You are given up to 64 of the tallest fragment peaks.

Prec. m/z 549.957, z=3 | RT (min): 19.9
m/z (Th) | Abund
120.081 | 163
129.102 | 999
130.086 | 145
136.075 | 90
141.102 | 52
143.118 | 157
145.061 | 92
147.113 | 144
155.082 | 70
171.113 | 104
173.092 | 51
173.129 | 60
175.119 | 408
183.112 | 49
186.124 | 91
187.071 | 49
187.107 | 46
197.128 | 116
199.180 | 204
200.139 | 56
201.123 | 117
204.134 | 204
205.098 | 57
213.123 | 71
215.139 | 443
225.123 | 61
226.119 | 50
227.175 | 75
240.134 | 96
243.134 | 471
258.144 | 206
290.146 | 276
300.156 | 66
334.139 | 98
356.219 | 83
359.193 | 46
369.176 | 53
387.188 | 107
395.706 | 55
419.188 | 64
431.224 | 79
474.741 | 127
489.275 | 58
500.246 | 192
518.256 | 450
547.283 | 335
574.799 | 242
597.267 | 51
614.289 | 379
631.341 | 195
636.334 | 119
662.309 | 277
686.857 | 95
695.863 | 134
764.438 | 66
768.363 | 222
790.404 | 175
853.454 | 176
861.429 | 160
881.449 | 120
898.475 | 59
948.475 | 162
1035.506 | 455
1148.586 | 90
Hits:
#1 SGLELISSAKDKEDR (99%)
Modifications: none; Molecular formula: C68H118N20O27; Theoretical neutral mass: 1646.8475 Da; Explained intensity: 60%; Bond coverage: 13 of 14; Protein match: Eukaryotic translation initiation factor 3 subunit F (AA0117_g10917, A0A177D520); Precursor neutral mass: 1646.849 Da
Peaks accounted for:
internal GL-CO	143.118
b2	145.061
internal GL	171.113
internal IS-CO	173.129
y1	175.119
internal IS-H2O	183.112
internal LI-CO	199.180
internal AK	200.139
internal IS	201.123
internal LE-CO	215.139
internal LE-H2O	225.123
internal LI	227.175
b3-H2O	240.134
internal LE	243.134
b3	258.144
y2	290.146
internal GLE	300.156
internal LEL	356.219
a4	359.193
b4-H2O	369.176
b4	387.188
y6^2	395.706
y3	419.188
y7^2	431.224
y8^2	474.741
y9^2	518.256
y4	547.283
y10^2	574.799
y11^2	631.341
y5	662.309
y12-H2O^2	686.857
y12^2	695.863
y6	790.404
y8	948.475
y9	1035.506
y10	1148.586

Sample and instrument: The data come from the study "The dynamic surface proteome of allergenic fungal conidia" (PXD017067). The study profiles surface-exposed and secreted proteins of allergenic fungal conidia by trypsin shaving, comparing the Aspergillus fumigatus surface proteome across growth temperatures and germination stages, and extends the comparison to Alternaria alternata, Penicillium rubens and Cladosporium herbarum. Sample conditions: organism: Alternaria alternata; material: resting conidia. The proteins underwent trypsin digestion. Instrument: Q Exactive.